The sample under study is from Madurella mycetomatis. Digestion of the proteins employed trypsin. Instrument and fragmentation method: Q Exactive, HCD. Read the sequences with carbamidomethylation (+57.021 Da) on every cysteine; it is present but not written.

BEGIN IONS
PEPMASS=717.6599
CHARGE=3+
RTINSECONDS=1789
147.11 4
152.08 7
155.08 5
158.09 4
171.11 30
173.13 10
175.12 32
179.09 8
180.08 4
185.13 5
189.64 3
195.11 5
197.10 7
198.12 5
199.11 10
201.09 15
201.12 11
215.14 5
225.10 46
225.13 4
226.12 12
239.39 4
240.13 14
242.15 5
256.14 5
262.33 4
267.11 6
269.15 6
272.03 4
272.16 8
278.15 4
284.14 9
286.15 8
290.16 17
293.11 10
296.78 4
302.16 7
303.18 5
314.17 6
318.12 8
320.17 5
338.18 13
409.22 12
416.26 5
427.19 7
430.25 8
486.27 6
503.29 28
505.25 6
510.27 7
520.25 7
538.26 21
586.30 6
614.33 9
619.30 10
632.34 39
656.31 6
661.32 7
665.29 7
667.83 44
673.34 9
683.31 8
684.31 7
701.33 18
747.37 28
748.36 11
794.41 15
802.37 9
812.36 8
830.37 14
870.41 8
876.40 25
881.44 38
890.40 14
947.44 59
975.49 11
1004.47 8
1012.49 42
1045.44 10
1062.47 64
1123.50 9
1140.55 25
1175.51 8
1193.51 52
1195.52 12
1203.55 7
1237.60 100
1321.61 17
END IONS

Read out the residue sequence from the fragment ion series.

Precursor m/z = 717.6599, charge = 3+, neutral mass = 2149.958 Da.

In the y series, reading runs from the C-terminus and begins at water plus a proton (19.018):
y1 175.12: +156.10 = R
y2 303.18: +128.06 = Q
y3 416.26: +113.08 = L/I
y4 503.29: +87.03 = S
y5 632.34: +129.05 = E
y6 747.37: +115.03 = D
y7 876.40: +129.03 = E
y8 947.44: +71.04 = A
y9 1062.47: +115.03 = D
y10 1193.51: +131.04 = M
y11 1321.61: +128.10 = K
What remains between the final y ion and the whole peptide (MH+)? 829.36 = a gap (residues unknown)

The b ions, taken from the N-terminus, build up from a proton (1.007):
b2 225.10: +224.09 = possibly H + S (order not shown)
b3 338.18: +113.08 = L/I
b4 409.22: +71.04 = A
b5 538.26: +129.04 = E
b6 701.33: +163.07 = Y
b7 830.37: +129.04 = E

That gives <gap 224.09>LAEYEKMDAEDESLQR; these steps do not settle the rest. Leu and Ile weigh the same, so both are written L.

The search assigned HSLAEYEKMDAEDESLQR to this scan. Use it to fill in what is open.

224.09: HS, 224.091 by calculation
The peptide's calculated mass is 2149.959 Da.

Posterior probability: 99%
Annotation: 158.09 (y(1)-NH3) | 173.13 (int(SL-CO)) | 175.12 (y(1)) | 185.13 (int(LA)) | 197.10 (a(2)) | 201.09 (int(AE)) | 201.12 (int(SL)) | 225.10 (b(2)) | 242.15 (int(LQ)) | 272.16 (int(SLA)) | 286.15 (y(2)-NH3) | 293.11 (int(EY)) | 303.18 (y(2)) | 314.17 (int(LAE)) | 320.17 (b(3)-H2O) | 338.18 (b(3)) | 409.22 (b(4)) | 416.26 (y(3)) | 486.27 (y(4)-NH3) | 503.29 (y(4)) | 510.27 (a(5)) | 520.25 (b(5)-H2O) | 538.26 (b(5)) | 614.33 (y(5)-H2O) | 632.34 (y(5)) | 673.34 (a(6)) | 683.31 (b(6)-H2O) | 701.33 (b(6)) | 747.37 (y(6)) | 802.37 (a(7)) | 812.36 (b(7)-H2O) | 830.37 (b(7)) | 876.40 (y(7)) | 947.44 (y(8)) | 1045.44 (y(9)-NH3) | 1062.47 (y(9)) | 1175.51 (y(10)-H2O) | 1193.51 (y(10)) | 1321.61 (y(11))